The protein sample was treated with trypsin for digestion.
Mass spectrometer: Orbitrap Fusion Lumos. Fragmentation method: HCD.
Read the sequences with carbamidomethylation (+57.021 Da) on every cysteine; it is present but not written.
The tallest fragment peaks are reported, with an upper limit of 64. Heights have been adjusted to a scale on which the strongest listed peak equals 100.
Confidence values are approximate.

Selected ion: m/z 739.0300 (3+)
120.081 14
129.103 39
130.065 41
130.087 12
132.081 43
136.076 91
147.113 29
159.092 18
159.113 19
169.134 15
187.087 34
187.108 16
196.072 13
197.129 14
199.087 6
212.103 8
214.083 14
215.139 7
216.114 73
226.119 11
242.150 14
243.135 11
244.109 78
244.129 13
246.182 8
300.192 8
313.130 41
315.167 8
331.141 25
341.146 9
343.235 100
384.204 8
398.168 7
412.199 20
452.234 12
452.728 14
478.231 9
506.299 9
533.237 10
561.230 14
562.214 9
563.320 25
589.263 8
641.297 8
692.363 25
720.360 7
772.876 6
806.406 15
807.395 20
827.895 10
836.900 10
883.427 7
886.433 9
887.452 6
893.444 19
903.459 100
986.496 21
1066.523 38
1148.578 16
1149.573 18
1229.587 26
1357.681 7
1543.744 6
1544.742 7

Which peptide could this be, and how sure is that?
GWSVLQ[+0.9840]ADKYYPNEGYPVK
Estimated probability: 0.90

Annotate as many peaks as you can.
y1-H2O at 129.103; y1-NH3 at 130.087; imm Y at 136.076; y1 at 147.113; imm W at 159.092; internal-SV-CO at 159.113; internal-PV-CO at 169.134; internal-SV at 187.108; internal-PV at 197.129; internal-PN at 212.103; internal-LQ[+0.9840]-CO at 215.139; a2 at 216.114; internal-LQ[+0.9840] at 243.135; b2 at 244.109; internal-DK at 244.129; y2 at 246.182; internal-SVL at 300.192; b3-H2O at 313.130; internal-ADK at 315.167; b3 at 331.141; internal-PNE at 341.146; y3 at 343.235; internal-PNEG at 398.168; b4-H2O at 412.199; y8²⁺ at 452.234; internal-ADKY at 478.231; y4 at 506.299; internal-PNEGY at 561.230; y5 at 563.320; y6 at 692.363; y7 at 806.406; y14-H2O²⁺ at 827.895; y14²⁺ at 836.900; y8-NH3 at 886.433; y15²⁺ at 893.444; y8 at 903.459; b9 at 986.496; y9 at 1066.523; y10 at 1229.587; y11 at 1357.681; y13 at 1543.744; y13 13C at 1544.742

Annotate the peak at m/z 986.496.
The peak at m/z 986.496 is assigned to b9, which represents the first 9 residues (GWSVLQADK), charge 1+.